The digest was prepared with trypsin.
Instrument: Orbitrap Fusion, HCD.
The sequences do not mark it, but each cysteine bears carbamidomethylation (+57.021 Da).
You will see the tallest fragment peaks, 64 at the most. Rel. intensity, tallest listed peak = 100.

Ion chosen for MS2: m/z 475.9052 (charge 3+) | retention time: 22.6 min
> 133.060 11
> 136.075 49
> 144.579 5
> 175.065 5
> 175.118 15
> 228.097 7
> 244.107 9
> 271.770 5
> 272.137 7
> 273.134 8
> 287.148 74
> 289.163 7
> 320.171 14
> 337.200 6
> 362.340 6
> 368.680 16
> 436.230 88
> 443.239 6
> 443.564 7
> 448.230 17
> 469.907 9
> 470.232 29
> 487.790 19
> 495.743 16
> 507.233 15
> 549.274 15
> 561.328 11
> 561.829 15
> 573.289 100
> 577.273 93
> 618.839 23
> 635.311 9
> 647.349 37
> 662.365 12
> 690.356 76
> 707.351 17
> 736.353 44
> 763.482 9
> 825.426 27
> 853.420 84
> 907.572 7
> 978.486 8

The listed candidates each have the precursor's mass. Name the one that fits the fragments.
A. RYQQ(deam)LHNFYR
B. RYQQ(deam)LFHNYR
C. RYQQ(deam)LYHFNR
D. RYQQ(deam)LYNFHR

Which one? C, RYQQ(deam)LYHFNR. b and y ions matched: 9 for A, 9 for B, 14 for C and 12 for D.

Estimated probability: 98%
Ion assignments:
136.075 Y immonium
175.118 y1
272.137 y2-NH3
287.148 y4^2
289.163 y2
320.171 b2
368.680 y5^2
436.230 y3
448.230 b3
469.907 precursor-H2O^3
470.232 precursor-NH3^3
495.743 b7^2
549.274 a4
573.289 y4
577.273 b4
662.365 a5
690.356 b5
736.353 y5
825.426 a6
853.420 b6
978.486 y7